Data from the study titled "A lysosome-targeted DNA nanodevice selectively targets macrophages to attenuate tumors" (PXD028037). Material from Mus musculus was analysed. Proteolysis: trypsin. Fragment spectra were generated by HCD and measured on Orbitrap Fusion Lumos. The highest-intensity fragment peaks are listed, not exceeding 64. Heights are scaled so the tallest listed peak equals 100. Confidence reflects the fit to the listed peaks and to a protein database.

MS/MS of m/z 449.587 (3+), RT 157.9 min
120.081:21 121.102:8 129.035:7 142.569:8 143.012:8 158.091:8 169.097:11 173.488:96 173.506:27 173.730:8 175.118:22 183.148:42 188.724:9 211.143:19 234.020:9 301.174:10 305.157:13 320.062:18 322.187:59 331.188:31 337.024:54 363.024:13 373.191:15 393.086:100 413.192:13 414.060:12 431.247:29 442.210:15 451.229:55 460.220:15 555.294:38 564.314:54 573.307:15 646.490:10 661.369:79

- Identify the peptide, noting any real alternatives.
  IPAFGSIPIEFR
Confidence in the match: confident
Runners-up: n/a

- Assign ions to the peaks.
  - y1 +R, 175.118
- y2 +F, 322.187
- y3 +E, 451.229
- y4 +I, 564.314
- y5 +P, 661.369
- y5++, 331.188
- y7++ +SI, 431.247
- b2 +IP, 211.143
- b6, 573.307
- y1-NH3, 158.091
- y2-NH3, 305.157
- b6-H2O, 555.294
- a2, 183.148
- int. PA, 169.097
- int. PAFGS, 460.220
- Imm-F, 120.081

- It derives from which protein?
  Xanthine dehydrogenase/oxidase (Xdh, Q00519), residues 1232 to 1243.

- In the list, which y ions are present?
  y1, y2, y3, y4, y5 and y7.

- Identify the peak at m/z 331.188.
  At m/z 331.188 the ion is y5++, which denotes the last 5 residues (PIEFR), charge 2+.